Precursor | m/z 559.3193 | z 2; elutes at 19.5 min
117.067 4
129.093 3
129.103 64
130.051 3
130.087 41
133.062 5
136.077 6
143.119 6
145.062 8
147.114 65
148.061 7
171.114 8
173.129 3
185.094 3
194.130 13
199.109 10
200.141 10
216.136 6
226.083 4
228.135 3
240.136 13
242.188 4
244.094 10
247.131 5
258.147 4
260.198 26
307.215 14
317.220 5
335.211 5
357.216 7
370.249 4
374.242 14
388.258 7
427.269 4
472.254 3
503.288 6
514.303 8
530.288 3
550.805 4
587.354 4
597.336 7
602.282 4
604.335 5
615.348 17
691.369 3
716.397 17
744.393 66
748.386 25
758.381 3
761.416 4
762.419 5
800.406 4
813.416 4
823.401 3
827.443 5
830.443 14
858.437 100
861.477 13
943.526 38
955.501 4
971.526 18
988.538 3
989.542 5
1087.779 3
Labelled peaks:
b7 858.44
b6 744.39
y1 147.11
y1-H2O 129.10
y1-NH3 130.09
a8 943.53
y2 260.20
b8 971.53
b5 615.35
a6 716.40
a7 830.44
y3 374.24
b2-NH3 240.14
y7 861.48
NL-CO internal 200.14
EN internal 244.09
b4 514.30
y3-NH3 357.22
b5-H2O 597.34
y4 503.29
y8 989.54
y5 604.34
EN-H2O internal 226.08
a5 587.35
KE internal 258.15
y2-H2O 242.19
p-NH3 2+ 550.81
NL internal 228.14
Rank 1: KQKETENLK (0.60); or KQKETELNK (0.15)
These differ by one swap of neighbours.
Measured neutral mass: 1116.624 Da

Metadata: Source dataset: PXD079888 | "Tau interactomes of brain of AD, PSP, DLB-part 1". Species: Homo sapiens. The sample: material: postmortem brain; clinical group: progressive supranuclear palsy; treatment: pull-down with T18 anti-misfolded tau antibody. The digestion used trypsin. Acquired on Q Exactive with HCD.